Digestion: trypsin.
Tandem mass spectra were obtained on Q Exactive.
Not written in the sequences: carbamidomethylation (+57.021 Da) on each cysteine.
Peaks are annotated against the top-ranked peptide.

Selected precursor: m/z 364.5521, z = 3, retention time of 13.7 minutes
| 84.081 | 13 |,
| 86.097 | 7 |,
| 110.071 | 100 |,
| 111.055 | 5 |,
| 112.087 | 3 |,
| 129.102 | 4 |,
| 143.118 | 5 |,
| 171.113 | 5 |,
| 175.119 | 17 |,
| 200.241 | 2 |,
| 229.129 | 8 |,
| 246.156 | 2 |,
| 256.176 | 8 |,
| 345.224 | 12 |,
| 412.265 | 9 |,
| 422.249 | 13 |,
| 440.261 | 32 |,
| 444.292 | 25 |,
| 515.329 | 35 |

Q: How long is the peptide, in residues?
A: 10 residues.

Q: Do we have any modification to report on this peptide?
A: No, nothing to report.

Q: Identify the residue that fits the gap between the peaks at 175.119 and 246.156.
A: Measured gap 71.037 versus residue mass 71.037: a match to alanine (A).

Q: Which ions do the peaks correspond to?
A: 175.12 -> y1 | 246.16 -> y2 | 345.22 -> y3 | 444.29 -> y4 | 515.33 -> y5 | 256.18 -> b2 | 440.26 -> b4 | 229.13 -> y2-NH3 | 422.25 -> b4-H2O | 412.27 -> a4 | 143.12 -> internal-AV-CO | 171.11 -> internal-AV | 110.07 -> imm(H) | 112.09 -> imm(R-NH3)

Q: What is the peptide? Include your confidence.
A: RVPSHAVVAR [99%]

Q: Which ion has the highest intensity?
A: m/z 110.071 is assigned as imm(H), that is, the immonium ion of histidine.

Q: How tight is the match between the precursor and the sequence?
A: Calculated m/z: 364.5526; error: -1.4 ppm.